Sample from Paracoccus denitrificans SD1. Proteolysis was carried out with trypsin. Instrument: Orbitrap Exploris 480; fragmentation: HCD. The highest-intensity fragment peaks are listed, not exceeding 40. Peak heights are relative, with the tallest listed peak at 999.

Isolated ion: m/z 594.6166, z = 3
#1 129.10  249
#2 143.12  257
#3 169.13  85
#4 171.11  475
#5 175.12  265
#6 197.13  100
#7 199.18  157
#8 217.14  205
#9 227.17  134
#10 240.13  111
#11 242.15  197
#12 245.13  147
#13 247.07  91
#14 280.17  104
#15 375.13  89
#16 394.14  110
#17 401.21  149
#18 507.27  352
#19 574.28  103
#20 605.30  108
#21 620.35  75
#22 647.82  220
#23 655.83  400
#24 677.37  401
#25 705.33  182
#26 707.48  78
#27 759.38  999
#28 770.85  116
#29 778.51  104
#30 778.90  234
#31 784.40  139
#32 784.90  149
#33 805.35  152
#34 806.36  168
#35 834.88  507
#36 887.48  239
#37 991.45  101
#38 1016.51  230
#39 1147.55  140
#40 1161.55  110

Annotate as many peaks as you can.
175.12 = y1 +R; 401.21 = y3 +PE; 759.38 = y6 +PFN; 887.48 = y7 +K; 1016.51 = y8 +E; 1147.55 = y9 +M; 574.28 = y9 2+; 647.82 = y10 2+ +F; 705.33 = y11 2+ +D; 770.85 = y12 2+ +M; 806.36 = y13 2+ +A; 834.88 = y14 2+ +G; 171.11 = b2 +IG; 242.15 = b3 +A; 143.12 = a2; 247.07 = int MD; 375.13 = int GAMD

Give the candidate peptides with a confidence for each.
#1 IGAMDFMEKPFNPER [99%]

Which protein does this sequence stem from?
Two component, sigma54 specific, transcriptional regulator, Fis family (Pden_2964, A1B6A4), residues 97 to 111.

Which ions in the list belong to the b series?
b2 and b3.

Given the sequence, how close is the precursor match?
Against the calculated m/z of 594.6165, the error is +0.2 ppm.

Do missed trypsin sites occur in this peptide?
No.